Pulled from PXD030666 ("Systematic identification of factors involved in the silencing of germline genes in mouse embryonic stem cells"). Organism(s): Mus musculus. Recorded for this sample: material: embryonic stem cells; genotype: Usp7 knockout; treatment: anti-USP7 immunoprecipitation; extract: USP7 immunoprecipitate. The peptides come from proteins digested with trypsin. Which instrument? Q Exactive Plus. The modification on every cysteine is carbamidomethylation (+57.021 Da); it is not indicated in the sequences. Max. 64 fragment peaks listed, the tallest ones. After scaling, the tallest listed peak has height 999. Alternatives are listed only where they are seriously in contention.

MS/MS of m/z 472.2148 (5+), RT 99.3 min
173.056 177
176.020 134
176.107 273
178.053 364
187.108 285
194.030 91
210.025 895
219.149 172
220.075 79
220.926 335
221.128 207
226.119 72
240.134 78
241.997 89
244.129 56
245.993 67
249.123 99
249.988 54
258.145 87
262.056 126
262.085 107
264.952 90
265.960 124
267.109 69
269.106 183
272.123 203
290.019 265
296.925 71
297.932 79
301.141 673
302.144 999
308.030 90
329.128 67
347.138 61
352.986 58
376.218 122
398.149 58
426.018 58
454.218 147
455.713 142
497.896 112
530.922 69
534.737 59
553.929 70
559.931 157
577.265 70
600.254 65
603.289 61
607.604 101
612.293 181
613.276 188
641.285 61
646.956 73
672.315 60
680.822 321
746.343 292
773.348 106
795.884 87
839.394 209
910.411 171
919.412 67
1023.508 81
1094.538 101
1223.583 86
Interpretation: GDVFTCSVMHEALHN[Ammonia-loss]HYTQK, 0.50; alternatively GDVFTCSVMHEALHNHYTQ[Ammonia-loss]K, 0.20
Measured neutral mass: 2356.038 Da
Assignments, taking the likeliest candidate:
- y3, 376.22
- y5^3, 226.12
- y6, 773.35
- y7, 910.41
- y7^2, 455.71
- y8, 1023.51
- y9, 1094.54
- y10, 1223.58
- y10^2, 612.29
- y11^2, 680.82
- y11^3, 454.22
- y12^2, 746.34
- y12^3, 497.90
- y13^2, 795.88
- y13^3, 530.92
- y14^2, 839.39
- y14^3, 559.93
- y15^2, 919.41
- y15^3, 613.28
- y16^3, 646.96
- b2, 173.06
- b3, 272.12
- y2-NH3, 258.15
- y10-H2O^2, 603.29
- y11-NH3^2, 672.32
- a3, 244.13
- int(CSV-H2O), 329.13
- int(CSV), 347.14
- int(MHE), 398.15